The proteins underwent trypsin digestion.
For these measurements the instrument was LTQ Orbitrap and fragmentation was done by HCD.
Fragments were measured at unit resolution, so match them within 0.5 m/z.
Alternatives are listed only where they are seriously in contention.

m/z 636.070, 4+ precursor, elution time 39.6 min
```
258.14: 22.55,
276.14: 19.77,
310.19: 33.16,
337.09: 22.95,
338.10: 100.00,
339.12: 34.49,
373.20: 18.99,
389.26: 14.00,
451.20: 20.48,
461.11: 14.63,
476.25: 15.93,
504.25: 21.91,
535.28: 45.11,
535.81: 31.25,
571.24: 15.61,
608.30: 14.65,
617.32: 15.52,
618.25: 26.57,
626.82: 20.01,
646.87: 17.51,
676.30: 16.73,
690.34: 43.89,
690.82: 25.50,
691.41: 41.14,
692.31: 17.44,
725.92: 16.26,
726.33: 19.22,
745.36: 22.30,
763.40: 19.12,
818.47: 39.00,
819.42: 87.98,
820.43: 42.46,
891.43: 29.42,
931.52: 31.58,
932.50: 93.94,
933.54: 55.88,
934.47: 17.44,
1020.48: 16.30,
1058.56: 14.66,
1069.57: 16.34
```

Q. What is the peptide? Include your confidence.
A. DGFRLSSQEAASSFGDDRLLIEK
ID confidence: near certain, 99%
Next best: none

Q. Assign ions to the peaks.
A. b16-H2O^2 819.42, y12^2 690.34, b8 891.43, y2-H2O 258.14, b7-H2O 745.36, y2 276.14, y13^2 726.33, b7 763.40, y11^2 646.87, b6 676.30, b9 or b19^2 1020.48, b4 476.25, b5-H2O 571.24, y9 1058.56, y3 389.26

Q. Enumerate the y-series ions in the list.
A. y2, y3, y9, y11, y12 and y13.

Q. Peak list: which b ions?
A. b4, b6, b7 and b8.

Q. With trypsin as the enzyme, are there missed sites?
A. Yes, 2; the enzyme did not cut after R4 and R18.

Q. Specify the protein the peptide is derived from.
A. Propionyl-CoA carboxylase alpha chain, mitochondrial (PCCA, P05165), residues 240 to 262.